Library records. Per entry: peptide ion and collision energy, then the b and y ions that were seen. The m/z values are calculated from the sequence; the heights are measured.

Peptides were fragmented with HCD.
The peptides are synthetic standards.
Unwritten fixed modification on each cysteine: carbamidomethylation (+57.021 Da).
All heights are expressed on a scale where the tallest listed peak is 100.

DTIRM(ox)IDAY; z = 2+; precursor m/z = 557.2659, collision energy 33
mz 182.081 | i 100 | annotation y1
mz 217.082 | i 18 | annotation b2
mz 253.118 | i 22 | annotation y2
mz 317.155 | i 5 | annotation b5²⁺
mz 330.166 | i 1 | annotation b3
mz 368.145 | i 1 | annotation y3
mz 373.697 | i 3 | annotation b6²⁺
mz 431.210 | i 7 | annotation b7²⁺
mz 466.729 | i 1 | annotation b8²⁺
mz 486.267 | i 9 | annotation b4
mz 633.302 | i 18 | annotation b5
mz 746.387 | i 15 | annotation b6
mz 784.366 | i 6 | annotation y6
mz 861.413 | i 67 | annotation b7
mz 897.450 | i 3 | annotation y7
mz 932.451 | i 29 | annotation b8

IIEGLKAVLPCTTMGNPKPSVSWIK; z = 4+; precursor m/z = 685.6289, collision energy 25
mz 147.113 | i 4 | annotation y1
mz 227.175 | i 20 | annotation b2
mz 356.218 | i 4 | annotation b3
mz 412.766 | i 4 | annotation b8²⁺
mz 413.239 | i 2 | annotation b4
mz 469.308 | i 6 | annotation b9²⁺
mz 521.308 | i 2 | annotation y9²⁺
mz 601.636 | i 100 | annotation y16³⁺
mz 606.840 | i 3 | annotation y11²⁺
mz 639.330 | i 6 | annotation y17³⁺
mz 672.353 | i 6 | annotation y18³⁺
mz 672.361 | i 6 | annotation y12²⁺
mz 722.884 | i 8 | annotation y13²⁺
mz 725.456 | i 5 | annotation b7
mz 738.731 | i 3 | annotation y20³⁺
mz 773.408 | i 18 | annotation y14²⁺
mz 795.432 | i 10 | annotation y22³⁺
mz 816.461 | i 9 | annotation y7
mz 824.524 | i 25 | annotation b8
mz 838.447 | i 51 | annotation y23³⁺
mz 853.424 | i 13 | annotation y15²⁺
mz 876.141 | i 6 | annotation y24³⁺
mz 901.950 | i 52 | annotation y16²⁺
mz 937.608 | i 31 | annotation b9
mz 958.492 | i 4 | annotation y17²⁺
mz 1043.545 | i 4 | annotation y19²⁺

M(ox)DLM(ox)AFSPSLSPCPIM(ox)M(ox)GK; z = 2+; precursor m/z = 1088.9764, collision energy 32
mz 204.134 | i 6 | annotation y2
mz 263.070 | i 54 | annotation b2
mz 351.170 | i 12 | annotation y3
mz 376.154 | i 100 | annotation b3
mz 498.205 | i 24 | annotation y4
mz 523.189 | i 70 | annotation b4
mz 594.226 | i 49 | annotation b5
mz 708.342 | i 55 | annotation y6
mz 741.295 | i 11 | annotation b6
mz 965.425 | i 79 | annotation y8
mz 1052.457 | i 39 | annotation y9
mz 1349.626 | i 71 | annotation y12
mz 1436.658 | i 36 | annotation y13

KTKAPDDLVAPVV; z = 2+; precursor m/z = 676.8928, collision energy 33
mz 118.086 | i 3 | annotation y1
mz 217.155 | i 15 | annotation y2
mz 230.150 | i 5 | annotation b2
mz 314.207 | i 100 | annotation y3
mz 358.245 | i 5 | annotation b3
mz 378.698 | i 4 | annotation b7²⁺
mz 385.245 | i 23 | annotation y4
mz 429.282 | i 12 | annotation b4
mz 435.240 | i 9 | annotation b8²⁺
mz 484.774 | i 6 | annotation b9²⁺
mz 520.293 | i 7 | annotation b10²⁺
mz 526.335 | i 2 | annotation b5
mz 568.819 | i 10 | annotation b11²⁺
mz 618.353 | i 3 | annotation b12²⁺
mz 641.362 | i 2 | annotation b6
mz 756.389 | i 4 | annotation b7
mz 869.473 | i 8 | annotation b8
mz 924.504 | i 2 | annotation y9
mz 968.541 | i 17 | annotation b9
mz 995.541 | i 1 | annotation y10
mz 1039.578 | i 48 | annotation b10
mz 1136.631 | i 1 | annotation b11
mz 1235.699 | i 1 | annotation b12

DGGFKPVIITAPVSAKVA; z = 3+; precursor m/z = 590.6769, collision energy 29
mz 173.056 | i 1 | annotation b2
mz 189.123 | i 4 | annotation y2
mz 230.077 | i 1 | annotation b3
mz 317.218 | i 7 | annotation y3
mz 336.208 | i 77 | annotation y7²⁺
mz 351.184 | i 1 | annotation b7²⁺
mz 371.727 | i 10 | annotation y8²⁺
mz 377.146 | i 3 | annotation b4
mz 388.255 | i 5 | annotation y4
mz 407.727 | i 8 | annotation b8²⁺
mz 422.250 | i 1 | annotation y9²⁺
mz 464.269 | i 9 | annotation b9²⁺
mz 475.287 | i 17 | annotation y5
mz 478.792 | i 1 | annotation y10²⁺
mz 505.241 | i 6 | annotation b5
mz 514.792 | i 18 | annotation b10²⁺
mz 550.311 | i 2 | annotation b11²⁺
mz 574.356 | i 8 | annotation y6
mz 598.837 | i 1 | annotation b12²⁺
mz 671.409 | i 100 | annotation y7
mz 701.362 | i 26 | annotation b7
mz 742.446 | i 15 | annotation y8
mz 814.446 | i 69 | annotation b8
mz 840.988 | i 2 | annotation b17²⁺
mz 843.493 | i 19 | annotation y9
mz 927.530 | i 19 | annotation b9
mz 956.578 | i 2 | annotation y10
mz 1028.578 | i 4 | annotation b10
mz 1099.615 | i 8 | annotation b11

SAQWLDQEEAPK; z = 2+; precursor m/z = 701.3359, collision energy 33
mz 147.113 | i 13 | annotation y1
mz 159.076 | i 53 | annotation b2
mz 244.166 | i 100 | annotation y2
mz 287.135 | i 62 | annotation b3
mz 315.203 | i 44 | annotation y3
mz 444.245 | i 21 | annotation y4
mz 465.232 | i 2 | annotation y8²⁺
mz 473.214 | i 28 | annotation b4
mz 573.288 | i 15 | annotation y5
mz 586.298 | i 8 | annotation b5
mz 622.301 | i 1 | annotation y10²⁺
mz 701.346 | i 35 | annotation y6
mz 816.373 | i 88 | annotation y7
mz 829.384 | i 1 | annotation b7
mz 929.457 | i 83 | annotation y8
mz 958.427 | i 1 | annotation b8
mz 1087.469 | i 1 | annotation b9
mz 1115.537 | i 66 | annotation y9
mz 1158.506 | i 1 | annotation b10
mz 1243.595 | i 3 | annotation y10

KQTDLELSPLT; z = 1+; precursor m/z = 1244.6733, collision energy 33
mz 257.161 | i 12 | annotation b2
mz 330.202 | i 20 | annotation y3
mz 358.208 | i 9 | annotation b3
mz 417.234 | i 6 | annotation y4
mz 473.235 | i 23 | annotation b4
mz 586.320 | i 31 | annotation b5
mz 715.362 | i 54 | annotation b6
mz 828.446 | i 55 | annotation b7
mz 887.472 | i 13 | annotation y8
mz 915.478 | i 100 | annotation b8
mz 1012.531 | i 8 | annotation b9
mz 1125.615 | i 20 | annotation b10

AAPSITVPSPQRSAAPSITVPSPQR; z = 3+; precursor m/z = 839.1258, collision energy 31
mz 143.081 | i 1 | annotation b2
mz 175.119 | i 4 | annotation y1
mz 240.134 | i 2 | annotation b3
mz 327.166 | i 2 | annotation b4
mz 400.230 | i 3 | annotation y3
mz 440.250 | i 1 | annotation b5
mz 541.298 | i 4 | annotation b6
mz 541.304 | i 4 | annotation y10²⁺
mz 584.315 | i 18 | annotation y5
mz 640.366 | i 2 | annotation b7
mz 646.852 | i 1 | annotation b13²⁺
mz 683.383 | i 2 | annotation y6
mz 784.431 | i 6 | annotation y7
mz 846.463 | i 4 | annotation y16²⁺
mz 889.979 | i 3 | annotation y17²⁺
mz 938.505 | i 100 | annotation y18²⁺
mz 984.547 | i 2 | annotation y9
mz 988.040 | i 14 | annotation y19²⁺
mz 1038.563 | i 30 | annotation y20²⁺
mz 1081.600 | i 6 | annotation y10
mz 1095.105 | i 6 | annotation y21²⁺
mz 1138.621 | i 5 | annotation y22²⁺
mz 1187.148 | i 4 | annotation y23²⁺
mz 1292.696 | i 2 | annotation b13
mz 1434.770 | i 2 | annotation b15